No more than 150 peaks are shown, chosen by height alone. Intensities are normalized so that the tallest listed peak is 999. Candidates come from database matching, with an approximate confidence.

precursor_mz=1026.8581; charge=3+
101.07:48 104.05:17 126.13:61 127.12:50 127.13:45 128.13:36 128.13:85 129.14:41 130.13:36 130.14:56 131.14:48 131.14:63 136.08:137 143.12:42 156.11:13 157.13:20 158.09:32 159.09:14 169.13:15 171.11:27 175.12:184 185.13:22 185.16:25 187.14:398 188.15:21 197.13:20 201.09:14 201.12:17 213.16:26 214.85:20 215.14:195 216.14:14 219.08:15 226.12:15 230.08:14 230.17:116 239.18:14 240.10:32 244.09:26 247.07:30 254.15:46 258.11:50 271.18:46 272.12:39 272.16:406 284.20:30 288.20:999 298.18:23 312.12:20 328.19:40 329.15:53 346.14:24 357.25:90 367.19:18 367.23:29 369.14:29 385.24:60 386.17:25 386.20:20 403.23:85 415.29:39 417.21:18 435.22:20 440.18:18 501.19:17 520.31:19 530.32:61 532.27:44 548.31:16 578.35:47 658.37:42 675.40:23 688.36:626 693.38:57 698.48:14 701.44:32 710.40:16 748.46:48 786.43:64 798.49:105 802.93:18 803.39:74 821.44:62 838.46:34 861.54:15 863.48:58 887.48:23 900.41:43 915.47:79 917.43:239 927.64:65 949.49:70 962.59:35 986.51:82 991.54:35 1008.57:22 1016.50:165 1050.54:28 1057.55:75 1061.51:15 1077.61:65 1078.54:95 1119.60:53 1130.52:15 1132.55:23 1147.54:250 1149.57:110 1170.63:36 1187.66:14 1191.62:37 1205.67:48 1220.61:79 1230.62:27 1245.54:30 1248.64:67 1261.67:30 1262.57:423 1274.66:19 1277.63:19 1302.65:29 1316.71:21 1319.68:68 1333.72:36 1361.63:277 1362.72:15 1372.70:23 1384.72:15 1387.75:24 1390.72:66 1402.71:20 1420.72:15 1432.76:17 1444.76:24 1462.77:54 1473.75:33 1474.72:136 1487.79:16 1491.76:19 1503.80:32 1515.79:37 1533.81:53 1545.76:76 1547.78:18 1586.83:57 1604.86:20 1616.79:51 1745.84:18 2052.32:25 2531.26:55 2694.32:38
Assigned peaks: y1 +R at 175.12; y2 +L at 288.20; y3 +D at 403.23; y4 +E at 532.27; y6 +GV at 688.36; y7 +D at 803.39; y8 +N at 917.43; y9 +V at 1016.50; y10 +M at 1147.54; y11 +D at 1262.57; y12 +V at 1361.63; y13 +L at 1474.72; y14 +A at 1545.76; y15 +A at 1616.79; y16 +E at 1745.84; y21 at 2531.26; y22 +Y at 2694.32; b2 +TL at 215.14; b3 +G at 272.16; b4 +L at 385.24; b5 +Y at 548.31; b7 +GK[TMT6plex] at 962.59; b8 +D at 1077.61; b9 +Q at 1205.67; b11 +QE at 1462.77; b12 +A at 1533.81; b13 +A at 1604.86; b13++ at 802.93; y1-NH3 at 158.09; y2-NH3 at 271.18; y3-NH3 at 386.20; y8-NH3 at 900.41; y10-NH3 at 1130.52; y11-NH3 at 1245.54; b2-H2O at 197.13; b3-H2O at 254.15; b4-H2O at 367.23; b9-H2O at 1187.66; b10-NH3 at 1316.71; b11-H2O at 1444.76; b12-H2O at 1515.79; b13-H2O at 1586.83; a2 at 187.14; a4 at 357.25; a5 at 520.31; internal LG-CO at 143.12; internal AL-CO at 157.13; internal LG at 171.11; internal AL at 185.13; internal LV-CO at 185.16; internal EA at 201.09; internal LV at 213.16; internal DM-CO at 219.08; internal ND at 230.08; internal QE-H2O at 240.10; internal DQ at 244.09; internal DM at 247.07; internal QE at 258.11; internal EAA at 272.12; internal LGL at 284.20; internal LVD at 328.19; internal QEA at 329.15; internal VDM at 346.14; internal QQE at 386.17; internal GK[TMT6plex] at 415.29; internal DQQE at 501.19; internal GK[TMT6plex]D at 530.32; internal YGK[TMT6plex] at 578.35; internal GK[TMT6plex]DQ at 658.37; internal YGK[TMT6plex]D at 693.38; immonium Q at 101.07; immonium M at 104.05; immonium Y at 136.08; intact tag at 230.17; reporter at 126.13; reporter at 127.12; reporter at 127.13; reporter at 128.13; reporter at 128.13; reporter at 129.14; reporter at 130.13; reporter at 130.14; reporter at 131.14; reporter at 131.14; a2 isotope at 188.15; b2 isotope at 216.14
What it could be: {"TLGLYGK[TMT6plex]DQQEAALVDMVNDGVEDLR": 0.99}
Calculated monoisotopic mass: 3077.5542 Da
Precursor mass error: -0.6 ppm
Intensity explained: 76%
Bonds covered: 22 of 25
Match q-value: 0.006
Protein: Glutathione S-transferase P (GSTP1, P09211)
Location: 76-101

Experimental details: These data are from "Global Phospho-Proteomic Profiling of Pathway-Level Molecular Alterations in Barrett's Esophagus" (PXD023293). Species: Homo sapiens. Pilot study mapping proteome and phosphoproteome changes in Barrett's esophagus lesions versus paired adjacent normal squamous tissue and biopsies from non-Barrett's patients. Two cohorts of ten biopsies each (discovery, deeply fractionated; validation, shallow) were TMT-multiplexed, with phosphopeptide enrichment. Sample details: material: esophageal biopsy; multiplexed: Barrett's esophagus, paired adjacent normal and non-Barrett's control biopsies. For digestion, trypsin was used. For these measurements the instrument was Q Exactive HF-X. Note that fragments of known charge are reported as if singly charged.